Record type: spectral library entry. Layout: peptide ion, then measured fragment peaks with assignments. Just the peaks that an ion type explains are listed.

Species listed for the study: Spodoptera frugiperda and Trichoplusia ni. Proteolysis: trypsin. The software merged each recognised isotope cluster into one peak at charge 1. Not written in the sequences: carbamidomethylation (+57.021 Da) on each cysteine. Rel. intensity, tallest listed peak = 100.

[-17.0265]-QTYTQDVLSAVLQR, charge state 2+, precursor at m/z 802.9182
	136.076 | 100 [Y immonium]
	143.118 | 3 [internal AV-CO]
	158.093 | 3 [y1-NH3+]
	171.112 | 4 [internal AV]
	175.119 | 69 [y1+]
	185.165 | 3 [internal VL-CO]
	195.076 | 4 [b2-H2O+]
	201.123 | 4 [internal LS]
	212.103 | 8 [internal TQ-H2O]
	213.087 | 4 [b2+]
	213.159 | 8 [internal VL]
	215.104 | 2 [internal DV]
	230.113 | 18 [internal TQ]
	237.124 | 13 [internal TY-CO]
	242.151 | 3 [internal LQ]
	244.093 | 22 [internal QD]
	247.109 | 12 [internal TY-H2O]
	265.118 | 8 [internal TY]
	286.151 | 11 [y2-NH3+]
	303.177 | 20 [y2+]
	343.161 | 10 [internal QDV]
	345.140 | 32 [internal TQD]
	348.157 | 3 [a3+]
	358.140 | 11 [b3-H2O+]
	376.151 | 10 [b3+]
	399.237 | 4 [y3-NH3+]
	416.261 | 47 [y3+]
	449.204 | 9 [a4+]
	459.187 | 43 [b4-H2O+]
	477.199 | 40 [b4+]
	515.330 | 18 [y4+]
	586.369 | 23 [y5+]
	587.246 | 10 [b5-H2O+]
	605.257 | 7 [b5+]
	673.398 | 79 [y6+]
	702.273 | 11 [b6-H2O+]
	720.281 | 36 [b6+]
	786.483 | 100 [y7+]
	819.355 | 7 [b7+]
	885.550 | 32 [y8+]
	1000.577 | 64 [y9+]
	1111.612 | 4 [y10-NH3+]
	1128.643 | 15 [y10+]
Confidence in the match: 99%

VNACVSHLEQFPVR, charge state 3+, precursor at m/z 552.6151
	110.072 | 53 [H immonium]
	120.081 | 57 [F immonium]
	133.043 | 25 [C(cam) immonium]
	158.093 | 20 [y1-NH3+]
	169.097 | 36 [internal VS-H2O]
	169.134 | 9 [internal PV-CO]
	175.119 | 48 [y1+]
	186.088 | 18 [internal NA]
	186.123 | 16 [y3++]
	187.108 | 9 [internal VS]
	197.091 | 24 [b2-NH3+]
	197.129 | 11 [internal PV]
	204.080 | 5 [internal AC-CO]
	214.119 | 47 [b2+]
	225.099 | 29 [internal SH]
	232.076 | 26 [internal AC]
	285.156 | 21 [b3+]
	338.183 | 10 [internal SHL]
	346.118 | 15 [internal NAC]
	354.214 | 17 [y3-NH3+]
	371.240 | 44 [y3+]
	518.311 | 23 [y4+]
	629.343 | 5 [y5-NH3+]
	646.368 | 31 [y5+]
	757.402 | 7 [y6-H2O+]
	775.410 | 69 [y6+]
	888.494 | 81 [y7+]
	1025.554 | 76 [y8+]
	1094.571 | 7 [y9-H2O+]
	1112.586 | 100 [y9+]
	1211.654 | 31 [y10+]
	1354.661 | 7 [y11-NH3+]
	1371.684 | 23 [y11+]
	1442.722 | 22 [y12+]
	1539.738 | 11 [y13-NH3+]
	1556.762 | 11 [y13+]
Confidence in the match: 99%

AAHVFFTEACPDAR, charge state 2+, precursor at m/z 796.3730
	110.072 | 47 [H immonium]
	120.081 | 3 [F immonium]
	175.119 | 15 [y1+]
	185.092 | 5 [internal PD-CO]
	203.103 | 2 [internal TE-CO]
	209.105 | 4 [internal AH]
	209.140 | 17 [internal HV-CO]
	213.087 | 3 [internal PD]
	231.098 | 5 [internal TE]
	237.135 | 13 [internal HV]
	246.156 | 51 [y2+]
	262.130 | 19 [b3-H2O+]
	280.140 | 100 [b3+]
	351.212 | 12 [a4+]
	379.206 | 21 [b4+]
	441.209 | 7 [y4-NH3+]
	498.283 | 3 [a5+]
	526.275 | 8 [b5+]
	618.262 | 3 [y5+]
	673.348 | 3 [b6+]
	689.303 | 10 [y6+]
	818.345 | 6 [y7+]
	919.392 | 14 [y8+]
	974.467 | 5 [b9+]
	1066.462 | 23 [y9+]
	1213.531 | 54 [y10+]
	1312.599 | 20 [y11+]
Confidence in the match: 99%

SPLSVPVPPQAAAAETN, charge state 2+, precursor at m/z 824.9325
	115.087 | 14 [internal AA-CO]
	133.061 | 58 [y1+]
	143.081 | 15 [internal AA]
	157.097 | 11 [a2+]
	169.134 | 9 [internal VP-CO]
	173.092 | 6 [internal AE-CO]
	173.129 | 11 [internal LS-CO]
	183.113 | 6 [internal LS-H2O]
	183.149 | 19 [internal PL-CO]
	185.092 | 26 [b2+]
	197.129 | 14 [internal VP]
	201.087 | 17 [internal AE]
	201.123 | 16 [internal LS]
	211.144 | 19 [internal PL]
	213.087 | 12 [internal ET-H2O]
	214.119 | 7 [internal AAA]
	216.098 | 14 [y2-H2O+]
	217.082 | 28 [y2-NH3+]
	226.119 | 12 [internal PQ]
	231.097 | 7 [internal ET]
	234.108 | 70 [y2+]
	272.125 | 8 [internal AAE]
	280.166 | 42 [b3-H2O+]
	284.159 | 11 [internal SVP]
	297.155 | 11 [internal PQA]
	298.176 | 36 [b3+]
	302.135 | 7 [internal AET]
	323.172 | 48 [internal PPQ]
	345.140 | 9 [y3-H2O+]
	367.197 | 100 [b4-H2O+]
	385.208 | 28 [b4+]
	394.209 | 48 [internal PPQA]
	416.177 | 7 [y4-H2O+]
	456.284 | 12 [a5+]
	465.246 | 37 [internal PPQAA]
	466.266 | 97 [b5-H2O+]
	484.278 | 26 [b5+]
	536.283 | 39 [internal PPQAAA]
	563.319 | 13 [b6-H2O+]
	581.334 | 8 [b6+]
	590.332 | 10 [internal PVPPQA]
	662.385 | 15 [b7-H2O+]
	680.398 | 36 [b7+]
	777.451 | 9 [b8+]
	951.455 | 17 [y10-H2O+]
	952.441 | 23 [y10-NH3+]
	969.463 | 60 [y10+]
	1002.565 | 33 [b10+]
	1073.598 | 75 [b11+]
	1144.639 | 17 [b12+]
Confidence in the match: 99%